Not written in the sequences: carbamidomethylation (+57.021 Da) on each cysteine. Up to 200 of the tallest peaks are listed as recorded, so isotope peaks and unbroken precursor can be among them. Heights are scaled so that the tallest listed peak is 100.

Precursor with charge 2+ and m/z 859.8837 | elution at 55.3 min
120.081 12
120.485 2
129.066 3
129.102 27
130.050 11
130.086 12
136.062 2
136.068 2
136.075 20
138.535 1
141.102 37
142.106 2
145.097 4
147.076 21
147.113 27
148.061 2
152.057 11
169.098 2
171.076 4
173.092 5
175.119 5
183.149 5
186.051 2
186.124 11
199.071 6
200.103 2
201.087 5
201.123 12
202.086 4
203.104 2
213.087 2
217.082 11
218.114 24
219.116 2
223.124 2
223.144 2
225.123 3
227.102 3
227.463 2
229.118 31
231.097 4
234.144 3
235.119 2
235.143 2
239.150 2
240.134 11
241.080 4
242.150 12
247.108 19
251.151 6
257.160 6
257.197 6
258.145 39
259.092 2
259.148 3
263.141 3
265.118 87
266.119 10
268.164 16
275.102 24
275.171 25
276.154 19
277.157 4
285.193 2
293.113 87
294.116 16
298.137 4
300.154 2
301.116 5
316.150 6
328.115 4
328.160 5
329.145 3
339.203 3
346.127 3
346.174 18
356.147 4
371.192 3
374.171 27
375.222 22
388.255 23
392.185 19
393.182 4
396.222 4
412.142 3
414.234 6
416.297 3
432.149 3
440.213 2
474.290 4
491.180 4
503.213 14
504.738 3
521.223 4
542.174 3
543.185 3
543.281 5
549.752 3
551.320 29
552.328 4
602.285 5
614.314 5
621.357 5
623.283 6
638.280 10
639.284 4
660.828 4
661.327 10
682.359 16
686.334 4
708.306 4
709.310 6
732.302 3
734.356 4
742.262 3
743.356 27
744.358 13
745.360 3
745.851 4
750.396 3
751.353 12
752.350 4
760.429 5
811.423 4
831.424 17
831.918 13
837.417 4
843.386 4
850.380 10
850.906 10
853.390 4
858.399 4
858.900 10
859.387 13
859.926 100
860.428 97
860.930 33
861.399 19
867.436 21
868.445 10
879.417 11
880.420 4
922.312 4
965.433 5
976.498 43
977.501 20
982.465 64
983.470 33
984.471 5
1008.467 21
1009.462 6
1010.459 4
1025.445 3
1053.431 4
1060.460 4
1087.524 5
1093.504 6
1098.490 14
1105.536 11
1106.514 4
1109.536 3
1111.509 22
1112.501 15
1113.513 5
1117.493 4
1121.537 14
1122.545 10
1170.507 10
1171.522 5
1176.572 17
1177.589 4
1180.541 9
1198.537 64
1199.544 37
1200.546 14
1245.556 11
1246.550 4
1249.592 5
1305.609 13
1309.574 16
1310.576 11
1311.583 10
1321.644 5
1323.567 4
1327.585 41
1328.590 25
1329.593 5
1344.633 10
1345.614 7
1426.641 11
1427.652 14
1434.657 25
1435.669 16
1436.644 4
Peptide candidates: {"EYVESEN(+0.98)GQMYIQK": "98%"}
Mods: deamidation on N7 | Molecular formula: C74H111N17O28S | Monoisotopic mass: 1717.7505 Da | Precursor error: +1.4 ppm | Share of listed intensity explained: 45% | Bonds covered: 11 of 13 | Source protein: Protein kinase C theta type (PRKCQ, Q04759) | Location: 35-48 | Protein's organism: Homo sapiens | Order not fixed by the main ion series: E1-Y2, G8-Q9
Matched peaks:
129.10,y1-H2O
130.09,y1-NH3
136.08,immonium Y
147.11,y1
199.07,internal ES-H2O
201.12,internal VE-CO
217.08,internal ES
229.12,internal VE
235.14,internal YV-CO
242.15,internal IQ
257.16,y2-H2O
258.15,y2-NH3
259.15,y2-NH3 M+1
263.14,internal YV
265.12,a2
266.12,a2 M+1
275.10,b2-H2O
275.17,y2
293.11,b2
294.12,b2 M+1
298.14,internal VES-H2O
301.12,internal N(+0.98)GQ
316.15,internal VES
328.12,internal ESE-H2O
346.13,internal ESE
374.17,b3-H2O
388.26,y3
392.19,b3
503.21,b4-H2O
521.22,b4
551.32,y4
552.33,y4 M+1
682.36,y5
867.44,y7
868.45,y7 M+1
965.43,y8-NH3
982.47,y8
983.47,y8 M+1
984.47,y8 M+2
1093.50,y9-H2O
1111.51,y9
1198.54,y10
1199.54,y10 M+1
1200.55,y10 M+2
1309.57,y11-H2O
1310.58,y11-H2O M+1
1311.58,y11-H2O M+2
1327.59,y11
1328.59,y11 M+1
1329.59,y11 M+2
1426.64,y12
1427.65,y12 M+1

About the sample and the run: Sample origin: Homo sapiens. Recorded for this sample: material: peripheral blood mononuclear cell nuclear extract; treatment: none (nuclear proteome); extract: nuclear extract, FASP digest; method: label-free, SAX fractionation; fraction: SAX pH 3. Digested with trypsin. Fragment ions were generated by HCD.